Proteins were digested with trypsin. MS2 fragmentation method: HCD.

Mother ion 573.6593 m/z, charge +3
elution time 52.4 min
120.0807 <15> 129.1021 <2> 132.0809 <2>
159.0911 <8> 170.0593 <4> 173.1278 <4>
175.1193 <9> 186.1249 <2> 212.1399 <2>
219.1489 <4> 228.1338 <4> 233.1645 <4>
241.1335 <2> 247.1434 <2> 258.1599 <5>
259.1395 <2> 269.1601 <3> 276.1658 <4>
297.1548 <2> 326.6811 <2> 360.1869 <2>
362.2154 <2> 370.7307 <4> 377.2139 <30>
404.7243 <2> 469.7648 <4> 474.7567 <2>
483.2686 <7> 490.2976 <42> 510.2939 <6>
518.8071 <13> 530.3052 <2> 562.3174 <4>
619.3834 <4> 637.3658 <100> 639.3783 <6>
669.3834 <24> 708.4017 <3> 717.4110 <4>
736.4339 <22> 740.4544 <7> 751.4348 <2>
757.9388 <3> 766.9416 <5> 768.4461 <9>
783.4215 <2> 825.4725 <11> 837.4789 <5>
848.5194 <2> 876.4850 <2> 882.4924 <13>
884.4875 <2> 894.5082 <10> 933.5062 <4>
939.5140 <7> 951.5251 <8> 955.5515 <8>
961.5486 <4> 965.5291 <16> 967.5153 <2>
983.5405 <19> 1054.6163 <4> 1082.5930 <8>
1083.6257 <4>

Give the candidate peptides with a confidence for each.
WVRLNVGGTVFLTTR 99%

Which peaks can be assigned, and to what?
m/z 120.0807: imm(F)
m/z 159.0911: imm(W)
m/z 175.1193: y1
m/z 219.1489: internal-VF-CO
m/z 228.1338: internal-LN
m/z 247.1434: internal-VF
m/z 258.1599: a2
m/z 259.1395: y2-NH3
m/z 276.1658: y2
m/z 326.6811: b5-NH3 2+
m/z 360.1869: y3-NH3
m/z 377.2139: y3
m/z 404.7243: b7-NH3 2+
m/z 483.2686: b9-H2O 2+
m/z 490.2976: y4
m/z 637.3658: y5
m/z 669.3834: b5
m/z 708.4017: y13-H2O 2+
m/z 717.4110: y13 2+
m/z 736.4339: y6
m/z 740.4544: a6
m/z 757.9388: y14-H2O 2+
m/z 766.9416: y14 2+
m/z 768.4461: b6
m/z 825.4725: b7
m/z 837.4789: y7
m/z 876.4850: y8-H2O
m/z 882.4924: b8
m/z 894.5082: y8
m/z 933.5062: y9-H2O
m/z 951.5251: y9
m/z 955.5515: a9
m/z 965.5291: b9-H2O
m/z 983.5405: b9